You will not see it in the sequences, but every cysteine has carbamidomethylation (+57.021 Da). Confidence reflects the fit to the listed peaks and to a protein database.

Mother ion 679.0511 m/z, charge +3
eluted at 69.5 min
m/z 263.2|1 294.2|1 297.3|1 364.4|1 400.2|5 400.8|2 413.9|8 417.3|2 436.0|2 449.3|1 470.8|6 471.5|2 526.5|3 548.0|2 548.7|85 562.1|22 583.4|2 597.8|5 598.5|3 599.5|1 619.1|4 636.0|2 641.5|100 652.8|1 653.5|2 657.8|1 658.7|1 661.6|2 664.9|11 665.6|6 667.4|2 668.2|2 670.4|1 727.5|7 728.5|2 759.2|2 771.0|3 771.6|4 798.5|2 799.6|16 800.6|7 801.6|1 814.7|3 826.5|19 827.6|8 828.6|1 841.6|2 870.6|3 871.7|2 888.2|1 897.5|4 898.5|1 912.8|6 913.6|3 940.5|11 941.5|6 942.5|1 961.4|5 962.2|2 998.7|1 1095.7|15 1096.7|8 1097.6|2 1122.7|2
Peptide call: (carb)-APPSVFAQVPQAPPVLVFK (80%)
Peak assignments: 470.8 -> b9++; 548.7 -> y10++; 619.1 -> b12++; 771.0 -> y14++; 799.6 -> y7+; 800.6 -> y7+ isotope; 870.6 -> y8+; 871.7 -> y8+ isotope; 912.8 -> y17++; 940.5 -> b9+; 941.5 -> b9+ isotope; 961.4 -> y18++; 1095.7 -> y10+; 1096.7 -> y10+ isotope

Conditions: The sample is from Mus musculus. Digest: trypsin. Acquisition: CID on Orbitrap Fusion ETD. Fragment masses are of low resolution, good to about 0.5 m/z.